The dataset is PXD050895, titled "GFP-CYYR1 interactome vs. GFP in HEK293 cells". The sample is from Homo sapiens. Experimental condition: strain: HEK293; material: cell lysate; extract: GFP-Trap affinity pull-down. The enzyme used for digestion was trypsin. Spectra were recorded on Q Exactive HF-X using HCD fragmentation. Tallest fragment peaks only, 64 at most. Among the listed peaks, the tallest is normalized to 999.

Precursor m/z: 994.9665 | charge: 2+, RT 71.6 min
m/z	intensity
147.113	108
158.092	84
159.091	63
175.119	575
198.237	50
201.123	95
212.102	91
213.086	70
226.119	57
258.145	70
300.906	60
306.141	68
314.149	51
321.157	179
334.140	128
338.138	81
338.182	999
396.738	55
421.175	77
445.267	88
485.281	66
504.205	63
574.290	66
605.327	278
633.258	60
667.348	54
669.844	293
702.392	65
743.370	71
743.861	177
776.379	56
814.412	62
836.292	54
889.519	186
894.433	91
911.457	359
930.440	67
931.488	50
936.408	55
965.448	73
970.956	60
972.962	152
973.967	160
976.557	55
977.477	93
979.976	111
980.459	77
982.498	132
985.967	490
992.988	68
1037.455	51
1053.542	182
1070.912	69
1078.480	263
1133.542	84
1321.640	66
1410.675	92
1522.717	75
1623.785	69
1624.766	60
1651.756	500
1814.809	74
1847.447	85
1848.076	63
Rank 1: (ac)-SGFSTEERAAPFSLEYR
P(correct): 99%
PTMs: acetylation on the N-terminus
Formula: C88H129N23O30
Theoretical neutral mass: 1987.9276 Da
Precursor error: -4.6 ppm
Share of listed intensity explained: 65%
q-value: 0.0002
Species: Homo sapiens
Order not shown by the fragments: G2-F3, T5-E6, S13-L14
Assigned peaks:
147.113	108	unassigned
158.092	84	y1-NH3
159.091	63	unassigned
175.119	575	y1
198.237	50	unassigned
201.123	95	int(SL)
212.102	91	unassigned
213.086	70	unassigned
226.119	57	unassigned
258.145	70	unassigned
300.906	60	unassigned
306.141	68	a3
314.149	51	unassigned
321.157	179	y2-NH3
334.140	128	b3
338.138	81	unassigned
338.182	999	y2
396.738	55	unassigned
421.175	77	b4
445.267	88	unassigned
485.281	66	unassigned
504.205	63	b5-H2O
574.290	66	int(PFSLE)
605.327	278	y10(2+)
633.258	60	b6-H2O
667.348	54	y5
669.844	293	y11(2+)
702.392	65	unassigned
743.370	71	unassigned
743.861	177	unassigned
776.379	56	y13-NH3(2+)
814.412	62	y6
836.292	54	unassigned
889.519	186	unassigned
894.433	91	y7-NH3
911.457	359	y7
930.440	67	y16(2+)
931.488	50	unassigned
936.408	55	b8
965.448	73	unassigned
970.956	60	unassigned
972.962	152	unassigned
973.967	160	unassigned
976.557	55	unassigned
977.477	93	unassigned
979.976	111	unassigned
980.459	77	unassigned
982.498	132	y8
985.967	490	precursor-H2O(2+)
992.988	68	unassigned
1037.455	51	unassigned
1053.542	182	y9
1070.912	69	unassigned
1078.480	263	b10
1133.542	84	unassigned
1321.640	66	y11-NH3
1410.675	92	unassigned
1522.717	75	b14
1623.785	69	unassigned
1624.766	60	unassigned
1651.756	500	b15
1814.809	74	b16
1847.447	85	unassigned
1848.076	63	unassigned